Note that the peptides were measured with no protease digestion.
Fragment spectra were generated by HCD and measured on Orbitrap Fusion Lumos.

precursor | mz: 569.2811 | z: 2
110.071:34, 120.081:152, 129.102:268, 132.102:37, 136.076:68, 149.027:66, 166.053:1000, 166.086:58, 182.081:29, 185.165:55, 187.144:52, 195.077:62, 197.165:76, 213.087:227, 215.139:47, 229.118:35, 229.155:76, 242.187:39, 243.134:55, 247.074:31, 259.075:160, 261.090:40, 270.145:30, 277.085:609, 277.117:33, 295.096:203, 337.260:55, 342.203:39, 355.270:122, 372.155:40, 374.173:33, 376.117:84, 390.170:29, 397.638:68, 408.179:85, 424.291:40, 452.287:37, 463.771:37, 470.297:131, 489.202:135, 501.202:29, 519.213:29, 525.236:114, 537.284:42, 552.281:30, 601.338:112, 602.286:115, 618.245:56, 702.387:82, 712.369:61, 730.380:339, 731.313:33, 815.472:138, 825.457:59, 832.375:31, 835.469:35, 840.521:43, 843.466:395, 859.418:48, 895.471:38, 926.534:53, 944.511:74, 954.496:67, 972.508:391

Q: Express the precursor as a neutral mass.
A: Using (m/z − 1.00728) × 2, the mass is 1136.548 Da.

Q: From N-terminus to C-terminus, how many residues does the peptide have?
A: A total of 9 residues.

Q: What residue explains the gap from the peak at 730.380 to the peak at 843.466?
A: The observed gap, 113.086, agrees with the residue mass of leucine or isoleucine (L/I), 113.084.

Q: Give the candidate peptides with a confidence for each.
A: KLLDMELEM[Oxidation] 0.99

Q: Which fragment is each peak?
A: 166.053 -> y(1) | 277.085 -> y(2)-18 | 843.466 -> b(7) | 972.508 -> b(8) | 730.380 -> b(6) | 295.096 -> y(2) | 815.472 -> a(7) | 489.202 -> internal LDME | 470.297 -> b(4) | 355.270 -> b(3) | 601.338 -> b(5) | 408.179 -> y(3) | 376.117 -> internal DME | 702.387 -> a(6) | 944.511 -> a(8) | 954.496 -> b(8)-18 | 712.369 -> b(6)-18 | 825.457 -> b(7)-18 | 243.134 -> internal EL | 337.260 -> b(3)-18 | 215.139 -> internal EL-28 | 537.284 -> parent-64^2 | 261.090 -> internal ME | 242.187 -> b(2) | 342.203 -> internal LLD | 452.287 -> b(4)-18 | 229.118 -> internal LD | 374.173 -> internal MEL | 832.375 -> y(7)-64 | 247.074 -> internal DM | 519.213 -> y(4)-18 | 390.170 -> y(3)-18

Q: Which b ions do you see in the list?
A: b2, b3, b4, b5, b6, b7 and b8.

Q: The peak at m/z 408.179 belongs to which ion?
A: m/z 408.179 = y(3); the last 3 residues (LEM), charge 1+.